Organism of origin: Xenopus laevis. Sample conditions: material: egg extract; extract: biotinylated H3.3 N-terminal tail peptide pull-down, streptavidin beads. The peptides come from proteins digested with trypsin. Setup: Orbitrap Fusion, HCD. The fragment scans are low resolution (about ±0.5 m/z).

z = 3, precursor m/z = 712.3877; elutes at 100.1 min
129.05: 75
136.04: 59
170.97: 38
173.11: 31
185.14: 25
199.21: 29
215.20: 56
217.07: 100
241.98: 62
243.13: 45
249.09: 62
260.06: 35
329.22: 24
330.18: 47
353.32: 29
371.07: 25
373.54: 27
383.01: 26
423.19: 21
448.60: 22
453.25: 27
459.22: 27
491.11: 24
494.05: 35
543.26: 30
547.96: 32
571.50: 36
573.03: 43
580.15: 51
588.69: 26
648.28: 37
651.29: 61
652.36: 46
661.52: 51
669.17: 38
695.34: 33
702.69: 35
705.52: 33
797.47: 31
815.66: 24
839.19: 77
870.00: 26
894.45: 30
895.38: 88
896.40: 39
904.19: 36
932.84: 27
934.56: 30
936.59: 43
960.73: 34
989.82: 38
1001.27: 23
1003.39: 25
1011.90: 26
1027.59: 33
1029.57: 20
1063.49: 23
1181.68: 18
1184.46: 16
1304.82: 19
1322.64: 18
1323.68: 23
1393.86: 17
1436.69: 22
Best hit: TDLELQIESLKEELAYLK
Probability: 90%
Next best: none close
Mods: none
Chemical formula: C96H159N21O33
Precursor mass error: +0.2 ppm
Intensity explained: 24%
Bond coverage: 8 of 17
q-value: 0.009
Fragment annotation: 129.05 is y1-H2O; 136.04 is immonium Y; 199.21 is b2-H2O; 217.07 is b2; 260.06 is y2; 330.18 is b3; 423.19 is y3; 459.22 is b4; 494.05 is y4; 839.19 is y14++; 1029.57 is b9; 1322.64 is y11